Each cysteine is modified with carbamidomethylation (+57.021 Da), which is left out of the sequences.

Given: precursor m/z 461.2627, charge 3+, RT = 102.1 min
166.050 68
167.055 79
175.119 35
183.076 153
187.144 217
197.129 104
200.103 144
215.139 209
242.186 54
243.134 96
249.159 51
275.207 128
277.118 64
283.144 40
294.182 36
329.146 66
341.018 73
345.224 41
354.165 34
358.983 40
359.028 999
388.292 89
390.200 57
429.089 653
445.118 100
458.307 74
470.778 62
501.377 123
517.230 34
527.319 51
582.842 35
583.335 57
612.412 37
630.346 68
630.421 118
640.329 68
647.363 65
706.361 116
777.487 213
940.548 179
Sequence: AQELYFEILKK, very high, 99%
PTMs: none
Error: +0.7 ppm
Intensity explained: 32%
Backbone bonds with an ion: 8 of 10
Species: Aquifex aeolicus
What each peak is:
  183.076 b2-NH3
  200.103 b2
  275.207 y2
  329.146 b3
  388.292 y3
  390.200 int FEI
  470.778 y7^2
  501.377 y4
  527.319 y8^2
  582.842 y9-H2O^2
  583.335 y9-NH3^2
  612.412 y5-H2O
  630.421 y5
  647.363 y10-NH3^2
  777.487 y6
  940.548 y7

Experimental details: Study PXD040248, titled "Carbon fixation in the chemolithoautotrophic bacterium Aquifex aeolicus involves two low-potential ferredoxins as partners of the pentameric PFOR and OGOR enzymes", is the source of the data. Species: Aquifex aeolicus. Recorded for this sample: strain: VF5; material: cells; medium: SME mineral medium with H2/CO2 and thiosulfate; time: late exponential phase; extract: soluble fraction. Proteolysis: trypsin. Fragmentation by HCD; spectra measured on Q Exactive.